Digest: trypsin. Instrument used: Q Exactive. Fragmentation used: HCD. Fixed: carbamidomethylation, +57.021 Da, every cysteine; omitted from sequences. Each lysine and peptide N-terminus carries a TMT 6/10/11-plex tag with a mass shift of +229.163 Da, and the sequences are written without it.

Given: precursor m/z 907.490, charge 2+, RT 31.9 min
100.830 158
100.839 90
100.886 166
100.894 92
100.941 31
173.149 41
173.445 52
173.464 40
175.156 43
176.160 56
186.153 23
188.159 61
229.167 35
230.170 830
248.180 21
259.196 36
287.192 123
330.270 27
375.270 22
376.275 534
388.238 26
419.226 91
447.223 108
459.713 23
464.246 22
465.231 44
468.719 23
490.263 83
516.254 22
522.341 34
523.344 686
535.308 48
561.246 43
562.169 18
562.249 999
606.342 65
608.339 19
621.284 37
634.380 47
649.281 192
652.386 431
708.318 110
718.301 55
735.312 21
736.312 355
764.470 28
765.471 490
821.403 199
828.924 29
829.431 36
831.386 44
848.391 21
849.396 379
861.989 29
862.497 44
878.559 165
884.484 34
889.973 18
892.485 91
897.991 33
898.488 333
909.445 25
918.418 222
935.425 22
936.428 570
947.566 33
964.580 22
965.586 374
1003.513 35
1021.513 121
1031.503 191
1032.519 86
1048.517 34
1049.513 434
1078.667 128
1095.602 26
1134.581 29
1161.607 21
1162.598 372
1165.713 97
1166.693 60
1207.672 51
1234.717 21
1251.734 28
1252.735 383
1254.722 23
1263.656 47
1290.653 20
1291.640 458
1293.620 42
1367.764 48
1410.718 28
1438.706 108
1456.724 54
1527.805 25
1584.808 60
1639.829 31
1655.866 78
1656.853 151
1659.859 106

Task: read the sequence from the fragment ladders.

The neutral mass of the precursor (m/z 907.490, 2+) is 1812.965 Da.

y-ion ladder, read starting at the C-terminus, from H2O plus a proton (19.018):
y1 376.275: +357.257 = K(+229.16)
y2 523.344: +147.069 = F
y3 652.386: +129.042 = E
y4 765.471: +113.085 = L/I
y5 878.559: +113.088 = L/I
y6 965.586: +87.027 = S
y7 1078.667: +113.081 = L/I
y8 1165.713: +87.046 = S
y9 1252.735: +87.022 = S
y10 1367.764: +115.029 = D
y11 1527.805: +160.041 = C(+57.02)
Difference between MH+ and the last y ion: 286.17 = G with the terminal +229.16

The b series is read from the N-terminus and starts from a proton (1.007):
b1 287.192: +286.185 = G with the terminal +229.16
b2 447.223: +160.031 = C(+57.02)
b3 562.249: +115.026 = D
b4 649.281: +87.032 = S
b5 736.312: +87.031 = S
b6 849.396: +113.084 = L/I
b7 936.428: +87.032 = S
b8 1049.513: +113.085 = L/I
b9 1162.598: +113.085 = L/I
b10 1291.640: +129.042 = E
b11 1438.706: +147.066 = F
MH+ - H2O - last b ion: 357.26 = K(+229.16)

The sequence assigned to this spectrum is GCDSSLSILEFK, and its computed mass is 1812.970 Da. The ladders do not distinguish L from I.

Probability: 0.99
Peak annotations:
cleaved tag: 230.170
a1: 259.196
b1: 287.192
y1: 376.275
a2: 419.226
b2: 447.223
y2: 523.344
b3: 562.249
a4: 621.284
y3-H2O: 634.380
b4: 649.281
y3: 652.386
a5: 708.318
b5-H2O: 718.301
b5: 736.312
y4: 765.471
a6: 821.403
b6-H2O: 831.386
b6: 849.396
y5: 878.559
precursor-H2O²⁺: 898.488
b7-H2O: 918.418
b7: 936.428
y6: 965.586
a8: 1021.513
b8-H2O: 1031.503
b8: 1049.513
y7: 1078.667
b9: 1162.598
y8: 1165.713
y9-H2O: 1234.717
y9: 1252.735
b10: 1291.640
y10: 1367.764
a11: 1410.718
b11: 1438.706
y11: 1527.805